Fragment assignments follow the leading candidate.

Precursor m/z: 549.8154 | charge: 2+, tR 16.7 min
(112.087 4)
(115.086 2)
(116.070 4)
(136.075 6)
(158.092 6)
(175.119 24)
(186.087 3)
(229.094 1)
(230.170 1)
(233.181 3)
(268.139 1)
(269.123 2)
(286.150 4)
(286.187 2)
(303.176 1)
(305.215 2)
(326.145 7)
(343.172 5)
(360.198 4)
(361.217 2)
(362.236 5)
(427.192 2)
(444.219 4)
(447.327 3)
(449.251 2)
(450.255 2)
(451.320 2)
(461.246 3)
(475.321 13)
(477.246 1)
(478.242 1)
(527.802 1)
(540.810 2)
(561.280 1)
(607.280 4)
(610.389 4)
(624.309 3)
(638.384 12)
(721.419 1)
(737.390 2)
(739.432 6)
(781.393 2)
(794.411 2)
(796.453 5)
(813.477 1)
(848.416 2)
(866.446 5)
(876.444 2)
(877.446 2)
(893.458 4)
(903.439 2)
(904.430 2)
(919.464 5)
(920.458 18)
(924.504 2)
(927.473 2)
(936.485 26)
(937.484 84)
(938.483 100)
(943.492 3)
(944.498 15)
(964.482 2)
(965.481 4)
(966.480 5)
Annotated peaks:
- 175.119: y1 +R
- 303.176: y2 +Q
- 360.198: y3 +G
- 461.246: y4 +T
- 624.309: y5 +Y
- 737.390: y6 +L
- 362.236: b1 +[TMTpro]-G
- 475.321: b2 +L
- 638.384: b3 +Y
- 739.432: b4 +T
- 796.453: b5 +G
- 924.504: b6 +Q
- 158.092: y1-NH3
- 286.150: y2-NH3
- 343.172: y3-NH3
- 444.219: y4-NH3
- 607.280: y5-NH3
- 721.419: b4-H2O
- 447.327: a2
- 610.389: a3
- 540.810: prec-H2O++
- 112.087: R-NH3 immonium
- 136.075: Y immonium
- 305.215: whole tag
Best match: [TMTpro]-GLYTGQR - firm
Formula: C42[13C]7H80N12[15N]2O14; Error: +0.8 ppm; Intensity explained: 27%; Cleavages seen: 6 of 6; Neutral mass: 1097.616 Da

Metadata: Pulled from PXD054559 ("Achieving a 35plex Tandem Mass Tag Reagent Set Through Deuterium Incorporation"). organism=Homo sapiens. Sample details: material: cells. The digesting enzyme was trypsin. Spectra were acquired by HCD fragmentation.